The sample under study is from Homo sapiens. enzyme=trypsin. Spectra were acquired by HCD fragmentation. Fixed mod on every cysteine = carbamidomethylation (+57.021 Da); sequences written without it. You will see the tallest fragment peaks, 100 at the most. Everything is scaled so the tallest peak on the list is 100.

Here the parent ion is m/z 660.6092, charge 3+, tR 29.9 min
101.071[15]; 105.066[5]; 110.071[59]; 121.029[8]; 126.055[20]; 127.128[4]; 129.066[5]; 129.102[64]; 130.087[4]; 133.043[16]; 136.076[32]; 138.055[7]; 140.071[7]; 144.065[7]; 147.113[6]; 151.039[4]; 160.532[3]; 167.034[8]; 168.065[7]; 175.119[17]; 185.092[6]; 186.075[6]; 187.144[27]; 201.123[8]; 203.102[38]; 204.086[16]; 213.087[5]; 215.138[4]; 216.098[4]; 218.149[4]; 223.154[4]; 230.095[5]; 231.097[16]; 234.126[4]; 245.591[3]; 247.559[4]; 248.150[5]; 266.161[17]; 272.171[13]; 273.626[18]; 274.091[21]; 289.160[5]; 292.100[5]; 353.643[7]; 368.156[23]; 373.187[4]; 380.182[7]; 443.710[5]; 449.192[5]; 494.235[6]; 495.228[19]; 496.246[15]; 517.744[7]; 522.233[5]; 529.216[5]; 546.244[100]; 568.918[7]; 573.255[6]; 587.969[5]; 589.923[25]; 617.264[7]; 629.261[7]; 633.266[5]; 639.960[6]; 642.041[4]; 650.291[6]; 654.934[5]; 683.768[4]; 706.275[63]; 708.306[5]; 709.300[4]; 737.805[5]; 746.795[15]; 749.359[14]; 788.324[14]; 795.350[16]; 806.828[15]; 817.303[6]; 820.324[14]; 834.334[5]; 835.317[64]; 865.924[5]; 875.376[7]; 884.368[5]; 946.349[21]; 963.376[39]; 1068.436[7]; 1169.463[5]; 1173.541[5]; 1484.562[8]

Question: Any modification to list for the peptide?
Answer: Yes: deamidation on Q10.

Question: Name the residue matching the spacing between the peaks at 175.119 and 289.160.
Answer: Gap: 114.041 | Match: asparagine (N) | Residue mass: 114.043

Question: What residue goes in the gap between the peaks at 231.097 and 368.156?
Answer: The gap is 137.059, which matches histidine (H), residue mass 137.059.

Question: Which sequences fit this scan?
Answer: TEHKPCTYQQ(+0.98)CPCNR (prob. 98%)

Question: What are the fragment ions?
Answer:
- immonium Q, 101.071
- immonium H, 110.071
- immonium C(cam), 133.043
- immonium Y, 136.076
- y1, 175.119
- a2, 203.102
- b2-H2O, 213.087
- b2, 231.097
- internal HK, 266.161
- y4++, 273.626
- y2, 289.160
- y5++, 353.643
- b3, 368.156
- y3, 449.192
- b4, 496.246
- y4-NH3, 529.216
- y4, 546.244
- b9++, 573.255
- b10-NH3++, 629.261
- parent-NH3+++, 654.934
- y5, 706.275
- y12++, 806.828
- y6, 835.317
- y7-NH3, 946.349
- y7, 963.376
- y11, 1484.562

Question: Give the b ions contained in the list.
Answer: b2, b3, b4 and b9.

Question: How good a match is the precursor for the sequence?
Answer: By calculation the m/z is 660.6101, which means an error of -1.3 ppm.